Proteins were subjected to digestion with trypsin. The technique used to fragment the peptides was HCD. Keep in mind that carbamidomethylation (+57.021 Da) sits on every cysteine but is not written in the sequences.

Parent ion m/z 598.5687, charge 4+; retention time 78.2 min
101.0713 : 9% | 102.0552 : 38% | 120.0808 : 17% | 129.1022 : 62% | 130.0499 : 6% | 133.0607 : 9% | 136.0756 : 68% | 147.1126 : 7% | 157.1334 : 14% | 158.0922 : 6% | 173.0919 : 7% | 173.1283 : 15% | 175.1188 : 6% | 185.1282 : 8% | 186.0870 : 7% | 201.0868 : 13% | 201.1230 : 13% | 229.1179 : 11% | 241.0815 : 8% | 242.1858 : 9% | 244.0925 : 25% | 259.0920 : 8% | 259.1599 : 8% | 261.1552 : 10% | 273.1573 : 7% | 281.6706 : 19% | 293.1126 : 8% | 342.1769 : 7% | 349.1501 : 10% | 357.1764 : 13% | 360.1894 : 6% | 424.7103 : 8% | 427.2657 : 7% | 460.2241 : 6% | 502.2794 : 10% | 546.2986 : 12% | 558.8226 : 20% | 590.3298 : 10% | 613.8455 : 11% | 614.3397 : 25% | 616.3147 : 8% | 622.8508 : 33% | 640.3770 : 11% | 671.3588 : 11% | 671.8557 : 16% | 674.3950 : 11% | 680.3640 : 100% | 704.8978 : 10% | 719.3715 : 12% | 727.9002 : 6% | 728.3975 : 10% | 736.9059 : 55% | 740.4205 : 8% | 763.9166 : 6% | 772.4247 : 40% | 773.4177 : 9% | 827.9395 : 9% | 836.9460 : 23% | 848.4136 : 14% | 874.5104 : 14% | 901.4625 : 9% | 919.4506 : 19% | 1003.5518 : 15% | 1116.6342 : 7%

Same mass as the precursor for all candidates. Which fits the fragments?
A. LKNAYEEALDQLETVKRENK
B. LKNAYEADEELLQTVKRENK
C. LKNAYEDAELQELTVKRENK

A, i.e. LKNAYEEALDQLETVKRENK.

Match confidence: very strong
Annotation: 147.1126 is y1, 261.1552 is y2, 546.2986 is y4, 674.3950 is y5, 874.5104 is y7, 1003.5518 is y8, 502.2794 is y8 2+, 1116.6342 is y9, 558.8226 is y9 2+, 622.8508 is y10 2+, 680.3640 is y11 2+, 736.9059 is y12 2+, 772.4247 is y13 2+, 836.9460 is y14 2+, 901.4625 is y15 2+, 242.1858 is b2, 427.2657 is b4, 590.3298 is b5, 719.3715 is b6, 360.1894 is b6 2+, 848.4136 is b7, 424.7103 is b7 2+, 919.4506 is b8, 460.2241 is b8 2+, 129.1022 is y1-H2O, 613.8455 is y10-H2O 2+, 614.3397 is y10-NH3 2+, 671.3588 is y11-H2O 2+, 671.8557 is y11-NH3 2+, 727.9002 is y12-H2O 2+, 728.3975 is y12-NH3 2+, 763.9166 is y13-NH3 2+, 827.9395 is y14-H2O 2+, 157.1334 is int. AL-CO, 158.0922 is int. NA-CO, 173.0919 is int. EA-CO, 173.1283 is int. TV-CO, 185.1282 is int. AL, 186.0870 is int. NA, 201.0868 is int. EA, 201.1230 is int. TV, 229.1179 is int. LD, 241.0815 is int. EE-H2O, 244.0925 is int. DQ, 259.0920 is int. EE, 293.1126 is int. YE, 349.1501 is int. NAY, 357.1764 is int. LDQ, 101.0713 is imm Q, 102.0552 is imm E, 136.0756 is imm Y